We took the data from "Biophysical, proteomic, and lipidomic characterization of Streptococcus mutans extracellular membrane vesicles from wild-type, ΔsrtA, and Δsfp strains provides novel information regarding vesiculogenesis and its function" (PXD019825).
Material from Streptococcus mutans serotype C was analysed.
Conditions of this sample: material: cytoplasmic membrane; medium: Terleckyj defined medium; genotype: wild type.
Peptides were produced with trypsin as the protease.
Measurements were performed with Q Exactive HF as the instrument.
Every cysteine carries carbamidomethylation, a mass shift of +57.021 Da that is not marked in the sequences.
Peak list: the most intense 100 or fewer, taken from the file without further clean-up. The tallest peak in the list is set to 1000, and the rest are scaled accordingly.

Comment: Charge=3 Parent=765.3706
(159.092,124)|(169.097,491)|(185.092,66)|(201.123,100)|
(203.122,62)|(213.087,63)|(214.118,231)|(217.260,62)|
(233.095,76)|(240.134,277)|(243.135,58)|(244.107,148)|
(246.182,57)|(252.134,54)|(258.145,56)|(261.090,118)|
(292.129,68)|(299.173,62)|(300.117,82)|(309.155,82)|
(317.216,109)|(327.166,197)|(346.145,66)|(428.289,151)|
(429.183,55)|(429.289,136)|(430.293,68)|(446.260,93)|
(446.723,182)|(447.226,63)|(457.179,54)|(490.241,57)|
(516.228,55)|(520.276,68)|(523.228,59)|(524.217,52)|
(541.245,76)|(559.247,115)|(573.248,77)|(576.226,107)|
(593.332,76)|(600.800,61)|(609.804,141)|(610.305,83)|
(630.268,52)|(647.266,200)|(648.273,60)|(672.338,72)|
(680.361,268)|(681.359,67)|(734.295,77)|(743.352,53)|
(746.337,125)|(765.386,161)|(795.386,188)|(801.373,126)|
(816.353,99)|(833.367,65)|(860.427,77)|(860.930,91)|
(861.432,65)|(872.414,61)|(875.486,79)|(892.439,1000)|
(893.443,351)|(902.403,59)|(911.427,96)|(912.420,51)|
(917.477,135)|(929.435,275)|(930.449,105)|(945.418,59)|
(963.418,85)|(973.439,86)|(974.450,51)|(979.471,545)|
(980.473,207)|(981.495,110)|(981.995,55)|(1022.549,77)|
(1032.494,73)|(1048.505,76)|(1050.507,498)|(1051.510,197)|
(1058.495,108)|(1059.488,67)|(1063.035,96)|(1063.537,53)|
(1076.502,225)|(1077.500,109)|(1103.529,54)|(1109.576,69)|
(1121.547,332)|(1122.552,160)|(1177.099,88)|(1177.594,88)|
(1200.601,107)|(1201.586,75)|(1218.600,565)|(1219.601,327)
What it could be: {"WGISDIEAGFPAASPDSFEAVK": "99%"}
Modified residues: none
Molecular formula: C105H152N24O34
Precursor mass error: -0.1 ppm
Intensity explained: 69%
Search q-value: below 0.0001
Source protein: 2-isopropylmalate synthase (leuA, A0AAX1K392)
Organism: Streptococcus mutans
Neutral mass: 2293.090 Da
Fragment assignments:
* 159.09 = immonium W
* 169.10 = int. PA
* 185.09 = int. SP
* 201.12 = int. IS
* 213.09 = int. PD
* 240.13 = int. PAA
* 243.14 = int. IE
* 244.11 = b2
* 246.18 = y2
* 258.15 = int. GIS
* 300.12 = int. SPD
* 317.22 = y3
* 327.17 = int. PAAS
* 446.26 = y4
* 446.72 = y8++
* 447.23 = int. FEAV
* 490.24 = y9++
* 541.25 = b5-H2O
* 559.25 = b5
* 576.23 = int. PDSFE
* 593.33 = y5
* 600.80 = y12-H2O++
* 609.80 = y12++
* 610.31 = y12++ isotope
* 647.27 = int. PDSFEA
* 648.27 = int. PDSFEA isotope
* 672.34 = b6
* 680.36 = y6
* 681.36 = y6 isotope
* 795.39 = y7
* 801.37 = b7
* 872.41 = b8
* 892.44 = y8
* 893.44 = y8 isotope
* 911.43 = b9-H2O
* 929.44 = b9
* 979.47 = y9
* 980.47 = y9 isotope
* 1032.49 = y10-H2O
* 1048.51 = a10
* 1050.51 = y10
* 1051.51 = y10 isotope
* 1058.50 = b10-H2O
* 1076.50 = b10
* 1077.50 = b10 isotope
* 1103.53 = y11-H2O
* 1121.55 = y11
* 1122.55 = y11 isotope
* 1218.60 = y12
* 1219.60 = y12 isotope